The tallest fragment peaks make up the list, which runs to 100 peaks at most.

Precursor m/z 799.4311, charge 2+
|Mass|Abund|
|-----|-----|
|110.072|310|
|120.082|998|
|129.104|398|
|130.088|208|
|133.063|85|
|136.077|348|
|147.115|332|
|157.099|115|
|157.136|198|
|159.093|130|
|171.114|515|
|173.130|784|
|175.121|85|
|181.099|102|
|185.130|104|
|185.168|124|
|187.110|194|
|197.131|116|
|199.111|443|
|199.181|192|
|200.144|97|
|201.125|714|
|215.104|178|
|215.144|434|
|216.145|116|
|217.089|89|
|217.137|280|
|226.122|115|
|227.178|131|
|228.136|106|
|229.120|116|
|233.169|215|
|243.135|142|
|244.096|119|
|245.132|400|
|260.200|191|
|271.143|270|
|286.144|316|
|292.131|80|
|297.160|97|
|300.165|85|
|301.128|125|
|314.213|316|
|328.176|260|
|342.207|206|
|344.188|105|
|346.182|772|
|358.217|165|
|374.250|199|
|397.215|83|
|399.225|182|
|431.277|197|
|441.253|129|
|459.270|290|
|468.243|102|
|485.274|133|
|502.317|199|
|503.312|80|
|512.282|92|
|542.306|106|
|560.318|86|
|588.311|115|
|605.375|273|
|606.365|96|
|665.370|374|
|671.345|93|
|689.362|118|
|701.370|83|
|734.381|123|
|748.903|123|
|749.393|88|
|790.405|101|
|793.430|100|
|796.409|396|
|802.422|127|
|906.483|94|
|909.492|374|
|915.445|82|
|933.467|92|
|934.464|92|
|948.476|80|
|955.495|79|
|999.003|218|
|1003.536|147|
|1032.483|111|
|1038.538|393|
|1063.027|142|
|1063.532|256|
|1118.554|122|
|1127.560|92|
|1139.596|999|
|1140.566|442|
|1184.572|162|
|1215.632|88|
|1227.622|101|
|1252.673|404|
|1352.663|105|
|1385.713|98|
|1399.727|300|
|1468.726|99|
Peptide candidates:
1. TPFLTELMYQNLK | 99%
Modified residues: none | Elemental formula: C74H116N16O21S | Mass error: +15.9 ppm | Bond coverage: 11 of 12 | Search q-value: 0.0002 | Neutral mass: 1596.848 Da
Ion assignments:
1139.596 y9
120.082 immonium F
346.182 b3
171.114 a2
199.111 b2
1252.673 y10
129.104 y1-H2O
796.409 y6
1038.538 y8
909.492 y7
665.370 y5
136.077 immonium Y
147.115 y1
1399.727 y11
459.270 b4
130.088 y1-NH3
374.250 y3
260.200 y2
358.217 internal PFL
485.274 y4-NH3
441.253 b4-H2O
748.903 y12²⁺
689.362 b6
588.311 internal PFLTE
542.306 b5-H2O
344.188 internal LTE
181.099 b2-H2O
790.405 prec-H2O²⁺
671.345 b6-H2O
934.464 b8 M+1
933.467 b8
560.318 b5

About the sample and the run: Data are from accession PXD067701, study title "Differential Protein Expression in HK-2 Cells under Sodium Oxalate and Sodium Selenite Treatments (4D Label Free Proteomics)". Sample: Homo sapiens. Sample conditions: strain: HK-2; material: cells. The proteins had been digested by trypsin. Instrument: Q Exactive; fragmentation: HCD.